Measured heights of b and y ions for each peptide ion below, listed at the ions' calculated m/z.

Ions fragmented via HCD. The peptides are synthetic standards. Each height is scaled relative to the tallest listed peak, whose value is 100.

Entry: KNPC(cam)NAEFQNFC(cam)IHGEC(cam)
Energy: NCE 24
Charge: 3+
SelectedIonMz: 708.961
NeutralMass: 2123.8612
# m/z	intensité	attribution
179.048	81.01	y(1)
243.145	15.00	b(2)
307.639	4.00	b(5)++
343.158	16.00	b(6)++
365.113	3.00	y(3)
388.147	5.00	y(6)++
407.679	15.00	b(7)++
461.681	12.00	y(7)++
481.213	18.99	b(8)++
500.229	10.00	b(4)
502.171	30.00	y(4)
518.702	14.00	y(8)++
545.243	14.00	b(9)++
582.732	14.00	y(9)++
602.264	23.00	b(10)++
614.271	16.00	b(5)
615.255	22.00	y(5)
656.266	20.00	y(10)++
675.798	21.00	b(11)++
685.309	25.00	b(6)
755.814	4.00	b(12)++
756.306	6.00	y(12)++
775.286	68.99	y(6)
814.351	100.00	b(7)
880.885	3.00	b(14)++
922.355	48.00	y(7)
941.869	20.00	y(15)++
961.420	35.01	b(8)
973.917	28.00	b(16)++
1036.397	71.00	y(8)
1089.478	13.00	b(9)
1164.456	15.00	y(9)
1203.521	8.00	b(10)
1311.525	9.00	y(10)
//

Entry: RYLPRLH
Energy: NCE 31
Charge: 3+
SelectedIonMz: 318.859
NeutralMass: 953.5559
# m/z	intensité	attribution
156.077	79.98	y(1)
261.661	10.00	y(4)++
269.161	18.01	y(2)
320.172	100.00	b(2)
343.708	79.00	b(5)++
425.262	13.00	y(3)
433.256	40.99	b(3)
522.315	66.02	y(4)
530.309	8.00	b(4)
635.399	5.00	y(5)
798.462	3.00	y(6)
//

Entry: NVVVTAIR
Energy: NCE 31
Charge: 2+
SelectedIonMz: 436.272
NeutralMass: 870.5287
# m/z	intensité	attribution
175.119	10.00	y(1)
214.119	27.00	b(2)
288.203	1.00	y(2)
313.187	8.00	b(3)
359.240	4.00	y(3)
460.288	23.00	y(4)
559.356	50.00	y(5)
658.425	100.00	y(6)
//

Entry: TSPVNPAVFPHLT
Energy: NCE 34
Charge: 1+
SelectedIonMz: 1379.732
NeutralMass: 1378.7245
# m/z	intensité	attribution
370.208	60.01	y(3)
385.208	13.00	b(4)
467.261	100.00	y(4)
499.251	10.00	b(5)
596.304	10.00	b(6)
614.330	42.99	y(5)
667.341	18.01	b(7)
713.398	9.00	y(6)
766.409	12.00	b(8)
881.488	26.00	y(8)
913.478	20.00	b(9)
1147.589	12.00	b(11)
//

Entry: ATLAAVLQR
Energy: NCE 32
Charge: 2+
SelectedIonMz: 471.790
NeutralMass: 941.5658
# m/z	intensité	attribution
173.092	16.00	b(2)
175.119	17.00	y(1)
286.176	7.00	b(3)
303.178	8.00	y(2)
357.213	7.00	b(4)
416.262	29.00	y(3)
428.250	2.00	b(5)
515.330	37.01	y(4)
586.367	85.01	y(5)
657.404	100.00	y(6)
770.488	38.99	y(7)
871.536	2.00	y(8)
//

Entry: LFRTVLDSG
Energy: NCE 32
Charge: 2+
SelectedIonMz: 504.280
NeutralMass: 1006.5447
# m/z	intensité	attribution
163.071	58.98	y(2)
261.160	4.00	b(2)
278.098	7.00	y(3)
309.192	4.00	b(5)++
365.734	2.00	b(6)++
417.261	10.00	b(3)
423.248	5.00	b(7)++
518.309	11.00	b(4)
617.377	50.98	b(5)
730.461	47.00	b(6)
845.488	100.00	b(7)
894.468	9.00	y(8)
932.520	2.00	b(8)
//

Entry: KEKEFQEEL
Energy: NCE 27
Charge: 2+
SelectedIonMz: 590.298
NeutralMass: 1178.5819
# m/z	intensité	attribution
132.102	14.00	y(1)
258.145	7.00	b(2)
261.145	10.00	y(2)
386.240	8.00	b(3)
390.187	8.00	y(3)
395.708	3.00	b(6)++
460.230	21.00	b(7)++
515.282	11.00	b(4)
518.246	5.00	y(4)
524.751	100.00	b(8)++
662.351	14.00	b(5)
665.314	4.00	y(5)
790.409	34.01	b(6)
919.452	48.00	b(7)
922.452	14.00	y(7)
1048.495	20.00	b(8)
1051.494	25.00	y(8)
//

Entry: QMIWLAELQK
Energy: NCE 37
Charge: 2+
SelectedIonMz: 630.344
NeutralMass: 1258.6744
# m/z	intensité	attribution
147.113	29.57	y(1)
260.106	64.79	b(2)
275.171	45.07	y(2)
373.190	36.62	b(3)
388.255	63.38	y(3)
517.298	38.04	y(4)
559.270	2.82	b(4)
588.335	100.00	y(5)
701.419	78.86	y(6)
887.499	59.13	y(7)
1000.583	21.13	y(8)
1131.623	2.82	y(9)
//

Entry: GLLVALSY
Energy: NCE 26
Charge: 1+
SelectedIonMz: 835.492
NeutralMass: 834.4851
# m/z	intensité	attribution
171.113	3.00	b(2)
269.113	13.00	y(2)
284.197	52.00	b(3)
382.197	6.00	y(3)
383.265	28.00	b(4)
453.234	9.00	y(4)
454.302	100.00	b(5)
552.303	8.00	y(5)
567.386	68.02	b(6)
654.419	33.01	b(7)
665.387	3.00	y(6)
//

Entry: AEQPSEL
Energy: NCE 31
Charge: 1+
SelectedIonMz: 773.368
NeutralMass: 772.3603
# m/z	intensité	attribution
201.087	16.00	b(2)
261.145	11.00	y(2)
329.146	20.00	b(3)
348.177	12.00	y(3)
445.229	100.00	y(4)
573.288	3.00	y(5)
//

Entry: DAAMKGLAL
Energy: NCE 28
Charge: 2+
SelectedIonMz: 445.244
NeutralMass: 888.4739
# m/z	intensité	attribution
132.102	81.01	y(1)
187.071	91.02	b(2)
203.139	34.01	y(2)
258.108	35.01	b(3)
389.149	6.00	b(4)
501.340	20.00	y(5)
517.244	3.00	b(5)
574.265	11.00	b(6)
632.380	54.00	y(6)
687.349	35.01	b(7)
703.417	100.00	y(7)
758.387	33.01	b(8)
//

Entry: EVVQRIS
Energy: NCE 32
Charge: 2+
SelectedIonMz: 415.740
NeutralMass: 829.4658
# m/z	intensité	attribution
106.050	4.00	y(1)
219.134	2.00	y(2)
229.118	10.00	b(2)
301.685	5.00	y(5)++
375.235	28.00	y(3)
503.294	87.01	y(4)
602.362	100.00	y(5)
612.346	3.00	b(5)
701.430	5.00	y(6)
//

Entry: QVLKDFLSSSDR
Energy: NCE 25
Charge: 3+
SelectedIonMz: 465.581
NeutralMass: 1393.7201
# m/z	intensité	attribution
175.119	13.00	y(1)
228.134	16.00	b(2)
232.609	4.00	y(4)++
276.125	9.00	y(5)++
290.146	3.00	y(2)
341.218	4.00	b(3)
377.178	15.00	y(3)
406.201	5.00	y(7)++
463.714	4.00	y(8)++
464.210	37.01	y(4)
466.266	9.00	b(8)++
527.762	37.01	y(9)++
551.242	100.00	y(5)
584.304	100.00	y(10)++
633.838	25.00	y(11)++
664.326	8.00	y(6)
731.409	5.00	b(6)
811.394	3.00	y(7)
844.493	1.00	b(7)
926.421	5.00	y(8)
//

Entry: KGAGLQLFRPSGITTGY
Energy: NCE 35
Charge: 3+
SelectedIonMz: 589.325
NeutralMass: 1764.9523
# m/z	intensité	attribution
182.081	100.00	y(1)
186.124	2.00	b(2)
239.103	64.99	y(2)
257.161	3.00	b(3)
278.166	1.00	b(6)++
314.182	3.00	b(4)
340.150	13.00	y(3)
427.266	7.00	b(5)
441.198	2.00	y(4)
486.293	5.00	b(9)++
555.325	6.00	b(6)
578.335	2.00	b(11)++
606.846	48.00	b(12)++
663.388	46.00	b(13)++
668.409	4.00	b(7)
713.912	34.01	b(14)++
764.436	18.01	b(15)++
792.946	23.00	b(16)++
815.477	2.00	b(8)
951.489	2.00	y(9)
971.578	2.00	b(9)
//